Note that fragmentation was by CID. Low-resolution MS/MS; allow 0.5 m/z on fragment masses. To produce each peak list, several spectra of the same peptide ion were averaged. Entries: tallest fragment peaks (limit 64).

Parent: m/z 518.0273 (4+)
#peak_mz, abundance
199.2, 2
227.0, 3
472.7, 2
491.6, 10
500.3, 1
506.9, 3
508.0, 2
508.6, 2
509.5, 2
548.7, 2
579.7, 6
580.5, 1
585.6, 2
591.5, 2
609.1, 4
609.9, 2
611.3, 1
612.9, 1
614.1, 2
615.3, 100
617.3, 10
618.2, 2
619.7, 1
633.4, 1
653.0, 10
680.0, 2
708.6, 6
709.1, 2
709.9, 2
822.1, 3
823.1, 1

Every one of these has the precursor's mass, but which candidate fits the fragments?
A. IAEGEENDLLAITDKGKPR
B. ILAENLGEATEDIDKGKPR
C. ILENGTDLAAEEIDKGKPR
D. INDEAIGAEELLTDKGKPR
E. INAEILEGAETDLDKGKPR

Answer: B
b and y ions that find a matching peak: 3 for A, 11 for B, 4 for C, 4 for D and 6 for E.

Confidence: 0.99
Peak assignments: 199.2 a2, 227.0 b2, 506.9 b10^2+, 579.7 y10^2+, 591.5 y16^3+, 615.3 y11^2+ or y17^3+, 653.0 y18^3+, 680.0 y12^2+, 708.6 y13^2+, 822.1 y15^2+